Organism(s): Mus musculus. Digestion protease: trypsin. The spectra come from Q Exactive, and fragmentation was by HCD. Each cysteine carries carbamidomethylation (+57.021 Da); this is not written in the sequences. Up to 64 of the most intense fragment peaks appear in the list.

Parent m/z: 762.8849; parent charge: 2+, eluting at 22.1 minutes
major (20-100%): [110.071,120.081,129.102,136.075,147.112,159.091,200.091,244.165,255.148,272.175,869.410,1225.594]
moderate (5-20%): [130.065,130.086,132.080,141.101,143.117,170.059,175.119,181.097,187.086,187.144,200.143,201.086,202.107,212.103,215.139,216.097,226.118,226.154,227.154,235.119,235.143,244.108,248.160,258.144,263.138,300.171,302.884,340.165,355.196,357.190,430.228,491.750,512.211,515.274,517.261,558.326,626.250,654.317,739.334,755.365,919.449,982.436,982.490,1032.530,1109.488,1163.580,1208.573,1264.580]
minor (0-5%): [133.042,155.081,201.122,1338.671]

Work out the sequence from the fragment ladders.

The precursor, m/z 762.8849 with charge state 2+, has neutral mass 1523.755 Da.

For the y series, read from the C-terminus and start from water plus a proton (19.018):
y1 147.112: +128.094 = K
y2 244.165: +97.053 = P
y(n) 430.228: +186.063 = possibly W, or A + D, or E + G (order not shown)
y(n) 517.261: +87.033 = S
y(n) 654.317: +137.056 = H
y(n) 755.365: +101.048 = T
y(n) 869.410: +114.045 = N
y(n) 982.490: +113.080 = L/I
y(n) 1225.594: +243.104 = possibly D + K, or D + Q, or E + N, or G + W (order not shown)
y(n) 1338.671: +113.077 = L/I
Remainder from the last y ion to MH+: 186.09 = W

The b ions, taken from the N-terminus, build up from a proton (1.007):
b2 300.171: +299.164 = possibly L/I + W (order not shown)
b3 357.190: +57.019 = G

From b 357.190, y 982.490 and the neutral mass: 186.09 = W

Result: WLGWLNTHS{186.063}PK, incomplete where a mass is shown. Any L could be I.

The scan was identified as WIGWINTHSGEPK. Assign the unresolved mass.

186.063: GE, 186.064 by calculation
Whole peptide: calculated 1523.752 Da, measured 1523.755.

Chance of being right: 99%
What each peak is:
mz,ion
147.112,y1
244.165,y2
430.228,y4
517.261,y5
654.317,y6
755.365,y7
869.410,y8
982.490,y9
491.750,y9 2+
1225.594,y11
1338.671,y12
300.171,b2
357.190,b3
129.102,y1-H2O
130.086,y1-NH3
226.154,y2-H2O
355.196,y3-H2O
1208.573,y11-NH3
1264.580,b11-NH3
272.175,a2
216.097,int(NT)
244.108,int(GW)
110.071,imm. H
159.091,imm. W